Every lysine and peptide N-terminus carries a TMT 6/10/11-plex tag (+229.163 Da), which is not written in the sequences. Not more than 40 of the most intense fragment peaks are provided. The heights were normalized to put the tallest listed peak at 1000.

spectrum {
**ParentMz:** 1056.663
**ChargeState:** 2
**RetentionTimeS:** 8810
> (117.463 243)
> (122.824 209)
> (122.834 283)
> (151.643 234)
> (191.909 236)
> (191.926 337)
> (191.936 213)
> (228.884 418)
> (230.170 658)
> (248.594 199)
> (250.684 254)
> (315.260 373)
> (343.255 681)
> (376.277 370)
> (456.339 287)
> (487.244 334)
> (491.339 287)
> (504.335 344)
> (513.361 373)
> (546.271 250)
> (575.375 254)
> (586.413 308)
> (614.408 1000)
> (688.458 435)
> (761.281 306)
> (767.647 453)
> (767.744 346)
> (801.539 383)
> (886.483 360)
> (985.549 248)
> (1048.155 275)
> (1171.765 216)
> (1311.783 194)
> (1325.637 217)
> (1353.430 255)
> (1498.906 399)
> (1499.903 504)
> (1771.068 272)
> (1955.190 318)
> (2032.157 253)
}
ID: ILGTPTEASLVILAQK (confidence 0.99)
Mods: only the fixed ones
Chemical formula: C91[13C]8H172N20[15N]2O27
Matched intensity: 52%
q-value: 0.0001
Observed mass: 2111.311 Da
Residues the ladder does not order: P5-E7, A8-V11
Peaks accounted for:
230.170 → tag ion
315.260 → a1
343.255 → b1
376.277 → y1
456.339 → b2
504.335 → y2
513.361 → b3
575.375 → y3
586.413 → a4
614.408 → b4
688.458 → y4
801.539 → y5
1048.155 → p-17(2+)
1171.765 → y9
1311.783 → b11
1498.906 → y12
1499.903 → y12+i

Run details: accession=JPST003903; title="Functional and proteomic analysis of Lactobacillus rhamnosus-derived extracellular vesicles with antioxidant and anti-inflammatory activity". Sample organism: Lacticaseibacillus rhamnosus. The sample: strain: BS-Pro-8 (KCTC 15876BP); material: bacterial vesicles (extracellular vesicles and cell-derived vesicles, pooled); method: TMT 6-plex, nano-LC C18, Orbitrap Exploris 480; tmt channels: extracellular vesicles and cell-derived vesicles. Proteins were digested with trypsin. Tandem mass spectra were obtained by HCD.